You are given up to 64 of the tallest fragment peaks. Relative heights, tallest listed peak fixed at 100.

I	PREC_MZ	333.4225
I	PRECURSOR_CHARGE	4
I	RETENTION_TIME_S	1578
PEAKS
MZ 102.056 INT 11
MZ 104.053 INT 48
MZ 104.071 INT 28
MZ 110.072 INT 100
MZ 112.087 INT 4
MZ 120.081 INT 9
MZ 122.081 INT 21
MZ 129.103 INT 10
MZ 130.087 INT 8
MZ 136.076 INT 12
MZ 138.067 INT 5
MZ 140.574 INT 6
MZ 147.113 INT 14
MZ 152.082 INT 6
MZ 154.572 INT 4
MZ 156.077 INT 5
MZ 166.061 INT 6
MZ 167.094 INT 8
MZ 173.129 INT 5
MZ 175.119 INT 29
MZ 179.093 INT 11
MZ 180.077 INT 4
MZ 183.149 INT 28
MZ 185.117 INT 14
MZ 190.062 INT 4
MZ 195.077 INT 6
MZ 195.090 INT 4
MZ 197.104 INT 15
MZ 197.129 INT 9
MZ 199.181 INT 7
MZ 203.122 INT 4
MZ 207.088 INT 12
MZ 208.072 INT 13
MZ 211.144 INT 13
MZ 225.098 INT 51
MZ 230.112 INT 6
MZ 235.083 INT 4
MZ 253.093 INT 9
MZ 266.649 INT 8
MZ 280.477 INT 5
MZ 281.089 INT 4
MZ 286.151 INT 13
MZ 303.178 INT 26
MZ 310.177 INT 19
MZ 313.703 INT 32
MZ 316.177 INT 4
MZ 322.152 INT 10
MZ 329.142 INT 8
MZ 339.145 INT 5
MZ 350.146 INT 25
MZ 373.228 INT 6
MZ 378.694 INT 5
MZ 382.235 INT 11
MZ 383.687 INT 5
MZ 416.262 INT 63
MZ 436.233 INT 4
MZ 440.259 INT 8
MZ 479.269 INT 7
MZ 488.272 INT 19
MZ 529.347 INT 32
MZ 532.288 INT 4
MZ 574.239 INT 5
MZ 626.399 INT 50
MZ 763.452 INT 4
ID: MSHPDHPLIQR
Estimated probability: 99%
Lower-ranked matches: none
Calculated monoisotopic mass: 1329.6612 Da
Error: -0.2 ppm
Intensity explained: 64%
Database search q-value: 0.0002
Peak identities: 104.053 Imm-M, 110.072 Imm-H, 112.087 Imm-R-NH3, 175.119 y1+, 183.149 internal-PL-CO, 197.104 internal-SH-CO, 207.088 internal-SH-H2O, 211.144 internal-PL, 225.098 internal-SH, 253.093 internal-DH, 286.151 y2-NH3+, 303.178 y2+, 313.703 y5++, 322.152 internal-SHP, 350.146 internal-HPD, 382.235 y6++, 416.262 y3+, 479.269 y8-H2O++, 488.272 y8++, 529.347 y4+, 626.399 y5+, 763.452 y6+

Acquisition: The biological source of the sample is Marchantia polymorpha. Proteolytic enzyme: trypsin. MS/MS on Q Exactive, fragmentation by HCD.